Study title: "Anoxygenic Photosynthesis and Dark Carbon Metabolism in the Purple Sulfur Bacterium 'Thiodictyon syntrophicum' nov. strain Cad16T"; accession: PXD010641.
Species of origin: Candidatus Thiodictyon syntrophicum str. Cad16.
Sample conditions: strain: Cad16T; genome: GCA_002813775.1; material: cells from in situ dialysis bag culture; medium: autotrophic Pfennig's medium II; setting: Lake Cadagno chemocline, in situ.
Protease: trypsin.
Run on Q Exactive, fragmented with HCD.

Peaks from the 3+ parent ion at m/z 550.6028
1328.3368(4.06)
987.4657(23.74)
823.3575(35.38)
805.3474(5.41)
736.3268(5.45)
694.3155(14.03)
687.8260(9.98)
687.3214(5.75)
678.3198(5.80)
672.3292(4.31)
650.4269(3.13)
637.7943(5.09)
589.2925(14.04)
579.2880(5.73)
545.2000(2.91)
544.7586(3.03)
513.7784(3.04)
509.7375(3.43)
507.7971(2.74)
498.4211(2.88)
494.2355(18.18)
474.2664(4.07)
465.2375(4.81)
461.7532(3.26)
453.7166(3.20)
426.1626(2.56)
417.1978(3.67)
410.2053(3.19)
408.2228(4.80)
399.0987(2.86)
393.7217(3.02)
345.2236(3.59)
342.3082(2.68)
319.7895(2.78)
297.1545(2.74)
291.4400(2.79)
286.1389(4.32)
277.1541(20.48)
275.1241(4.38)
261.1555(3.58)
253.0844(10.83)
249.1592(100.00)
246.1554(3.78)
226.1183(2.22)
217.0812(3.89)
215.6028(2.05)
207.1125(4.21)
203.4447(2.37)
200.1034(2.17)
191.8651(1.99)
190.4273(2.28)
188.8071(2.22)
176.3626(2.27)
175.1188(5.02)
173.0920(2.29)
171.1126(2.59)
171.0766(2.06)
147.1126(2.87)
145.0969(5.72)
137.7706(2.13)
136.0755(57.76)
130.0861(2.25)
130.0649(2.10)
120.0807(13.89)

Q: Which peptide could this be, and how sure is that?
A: YIVADTPGHEQYTR (confidence 0.99)

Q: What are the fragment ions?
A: 136.08 -> imm. Y | 171.11 -> int. VA | 175.12 -> y1 | 249.16 -> a2 | 277.15 -> b2 | 286.14 -> int. VAD | 417.20 -> y6++ | 494.24 -> y8++ | 544.76 -> y9++ | 637.79 -> y11++ | 678.32 -> y5-H2O | 687.32 -> y12++ | 687.83 -> b12++ | 987.47 -> y8
Likely also present: ESFM(+15.99)DEVAR (2+, m/z 550.24): 217.08 -> b2 | 246.16 -> y2 | 345.22 -> y3 | 474.27 -> y4 | 589.29 -> y5 | 736.33 -> y6